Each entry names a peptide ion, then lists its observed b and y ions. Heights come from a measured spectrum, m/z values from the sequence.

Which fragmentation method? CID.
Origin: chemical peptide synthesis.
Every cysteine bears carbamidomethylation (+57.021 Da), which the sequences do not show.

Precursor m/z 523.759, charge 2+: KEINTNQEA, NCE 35
219.098 / 4 = y2; 258.145 / 2 = b2; 347.156 / 4 = y3; 371.229 / 21 = b3; 414.714 / 4 = b7^2+;
461.199 / 28 = y4; 479.235 / 100 = b8^2+; 485.272 / 8 = b4; 562.247 / 9 = y5; 586.320 / 13 = b5;
676.290 / 17 = y6; 700.362 / 11 = b6; 789.374 / 6 = y7; 828.421 / 23 = b7

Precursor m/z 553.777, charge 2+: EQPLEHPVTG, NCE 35
177.087 / 6 = y2; 258.108 / 12 = b2; 373.208 / 5 = y4; 416.203 / 6 = b7^2+; 425.227 / 100 = y8^2+;
465.738 / 3 = b8^2+; 468.245 / 2 = b4; 489.256 / 1 = y9^2+; 510.267 / 15 = y5; 516.261 / 6 = b9^2+;
597.288 / 1 = b5; 639.310 / 13 = y6; 734.347 / 3 = b6; 752.394 / 3 = y7; 831.400 / 1 = b7;
849.446 / 77 = y8; 930.468 / 2 = b8

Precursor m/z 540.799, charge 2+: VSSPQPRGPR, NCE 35
175.119 / 8 = y1; 187.108 / 6 = b2; 272.172 / 8 = y2; 291.677 / 15 = y5^2+; 329.193 / 43 = y3;
355.706 / 2 = y6^2+; 404.233 / 100 = y7^2+; 405.217 / 2 = b8^2+; 447.749 / 68 = y8^2+; 453.743 / 2 = b9^2+;
485.294 / 4 = y4; 491.265 / 42 = y9^2+; 499.251 / 8 = b5; 582.347 / 32 = y5; 710.406 / 4 = y6;
752.405 / 32 = b7; 807.458 / 13 = y7; 809.426 / 9 = b8; 894.490 / 4 = y8; 906.479 / 17 = b9;
981.522 / 2 = y9

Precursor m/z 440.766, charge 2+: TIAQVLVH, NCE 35
156.077 / 2 = y1; 215.139 / 30 = b2; 255.145 / 3 = y2; 286.176 / 5 = b3; 333.700 / 6 = y6^2+;
368.229 / 6 = y3; 390.242 / 2 = y7^2+; 414.235 / 3 = b4; 467.298 / 7 = y4; 513.303 / 3 = b5;
595.356 / 8 = y5; 626.387 / 2 = b6; 666.393 / 100 = y6; 725.456 / 1 = b7

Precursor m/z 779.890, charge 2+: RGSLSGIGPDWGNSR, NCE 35
433.215 / 1 = y4; 470.746 / 1 = b10^2+; 501.278 / 7 = b5; 558.299 / 2 = b6; 619.295 / 95 = y5;
629.812 / 1 = y12^2+; 649.318 / 2 = b13^2+; 671.383 / 7 = b7; 673.328 / 2 = y13^2+; 692.834 / 1 = b14^2+;
701.839 / 2 = y14^2+; 728.405 / 3 = b8; 734.322 / 2 = y6; 825.458 / 1 = b9; 831.374 / 1 = y7;
888.396 / 4 = y8; 940.485 / 100 = b10; 1001.480 / 1 = y9; 1058.501 / 2 = y10; 1126.564 / 4 = b11;
1145.533 / 1 = y11; 1183.585 / 2 = b12; 1297.628 / 1 = b13; 1384.660 / 2 = b14; 1402.671 / 3 = y14

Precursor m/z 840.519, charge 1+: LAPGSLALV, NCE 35
426.235 / 3 = b5; 539.319 / 16 = b6; 610.356 / 18 = b7; 656.398 / 100 = y7; 723.440 / 45 = b8

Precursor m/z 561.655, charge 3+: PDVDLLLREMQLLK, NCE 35
213.087 / 13 = b2; 260.197 / 3 = y2; 312.155 / 4 = b3; 373.281 / 1 = y3; 427.182 / 10 = b4;
459.265 / 2 = y7^2+; 461.771 / 2 = b8^2+; 515.807 / 6 = y8^2+; 526.293 / 3 = b9^2+; 540.266 / 2 = b5;
572.350 / 6 = y9^2+; 628.892 / 38 = y10^2+; 632.380 / 2 = y5; 653.350 / 2 = b6; 655.842 / 9 = b11^2+;
686.405 / 21 = y11^2+; 712.384 / 8 = b12^2+; 735.939 / 100 = y12^2+; 761.423 / 2 = y6; 793.453 / 99 = y13^2+;
922.536 / 1 = b8